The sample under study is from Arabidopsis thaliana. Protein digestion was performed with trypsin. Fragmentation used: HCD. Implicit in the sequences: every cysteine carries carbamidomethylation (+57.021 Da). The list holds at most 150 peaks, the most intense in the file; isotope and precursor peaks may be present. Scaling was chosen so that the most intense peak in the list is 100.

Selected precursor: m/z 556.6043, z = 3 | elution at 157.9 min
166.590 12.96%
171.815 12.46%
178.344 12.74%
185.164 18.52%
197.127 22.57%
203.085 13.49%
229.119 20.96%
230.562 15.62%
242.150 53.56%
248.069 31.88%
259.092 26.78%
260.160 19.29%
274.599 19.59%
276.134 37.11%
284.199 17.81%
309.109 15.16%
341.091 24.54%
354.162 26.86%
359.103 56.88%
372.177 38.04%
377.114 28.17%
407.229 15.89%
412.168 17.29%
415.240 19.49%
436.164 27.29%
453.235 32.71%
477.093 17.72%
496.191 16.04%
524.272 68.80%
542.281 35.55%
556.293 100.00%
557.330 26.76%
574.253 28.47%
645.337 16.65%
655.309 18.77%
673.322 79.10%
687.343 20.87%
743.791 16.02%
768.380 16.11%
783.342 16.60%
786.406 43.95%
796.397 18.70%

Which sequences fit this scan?
1) EELVAMLVESCFQL: confident

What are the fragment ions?
y2 +QL: 260.160
y3 +F: 407.229
b2 +EE: 259.092
b3 +L: 372.177
b5 +VA: 542.281
b6 +M: 673.322
b7 +L: 786.406
y2-18: 242.150
b3-18: 354.162
b4-18: 453.235
b5-18: 524.272
b6-18: 655.309
internal-AM: 203.085
internal-VE: 229.119
internal-SC: 248.069
internal-FQ: 276.134
internal-LVA: 284.199
internal-ESC-18: 359.103
internal-ESC: 377.114
internal-LVAM: 415.240
internal-CFQ: 436.164

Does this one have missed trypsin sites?
None present.

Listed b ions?
b2, b3, b5, b6 and b7.